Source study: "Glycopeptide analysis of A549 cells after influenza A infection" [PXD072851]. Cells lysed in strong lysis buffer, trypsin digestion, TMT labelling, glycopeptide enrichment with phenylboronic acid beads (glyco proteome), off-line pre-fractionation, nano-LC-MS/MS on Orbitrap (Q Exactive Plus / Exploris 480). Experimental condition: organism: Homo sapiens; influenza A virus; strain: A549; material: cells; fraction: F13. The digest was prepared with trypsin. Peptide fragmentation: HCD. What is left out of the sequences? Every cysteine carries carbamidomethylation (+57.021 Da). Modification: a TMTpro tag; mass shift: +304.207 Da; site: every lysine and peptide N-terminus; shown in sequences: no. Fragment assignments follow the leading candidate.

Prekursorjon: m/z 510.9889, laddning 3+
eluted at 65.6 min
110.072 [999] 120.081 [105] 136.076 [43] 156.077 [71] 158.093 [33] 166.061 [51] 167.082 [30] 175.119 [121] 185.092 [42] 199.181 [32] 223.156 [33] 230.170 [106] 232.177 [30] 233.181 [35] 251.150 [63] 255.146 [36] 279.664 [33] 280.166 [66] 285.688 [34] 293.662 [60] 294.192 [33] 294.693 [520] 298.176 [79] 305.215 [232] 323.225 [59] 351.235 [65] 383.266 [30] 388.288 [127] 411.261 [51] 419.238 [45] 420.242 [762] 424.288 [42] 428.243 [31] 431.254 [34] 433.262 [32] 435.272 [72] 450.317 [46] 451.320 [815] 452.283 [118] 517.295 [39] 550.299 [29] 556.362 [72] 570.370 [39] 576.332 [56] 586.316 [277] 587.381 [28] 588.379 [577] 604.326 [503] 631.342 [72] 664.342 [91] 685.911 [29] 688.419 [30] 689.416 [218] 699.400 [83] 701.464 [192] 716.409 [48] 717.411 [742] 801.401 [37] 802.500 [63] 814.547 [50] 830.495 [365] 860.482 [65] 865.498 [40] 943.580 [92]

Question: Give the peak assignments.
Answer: y1 451.32 | y2 588.38 | y2(2+) 294.69 | y3 701.46 | y3(2+) 351.24 | y4 814.55 | y7(2+) 556.36 | b1 420.24 | b2 517.30 | b3 604.33 | b4 717.41 | b5 830.50 | b6 943.58 | y2-H2O 570.37 | b3-H2O 586.32 | b4-H2O 699.40 | a3 576.33 | a4 689.42 | a5 802.50 | internal-PS-H2O 167.08 | internal-PS 185.09 | internal-LH-CO 223.16 | internal-LH 251.15 | internal-PSL-H2O 280.17 | internal-PSL 298.18 | internal-PSLL 411.26 | H immonium 110.07 | intact tag 305.22

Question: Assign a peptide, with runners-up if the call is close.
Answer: DPSLLLHK
Est. probability: 0.99
Runners-up: none in contention

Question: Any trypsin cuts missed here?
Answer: No missed sites.

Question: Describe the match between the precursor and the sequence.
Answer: Expected m/z 510.9882; deviation +1.4 ppm.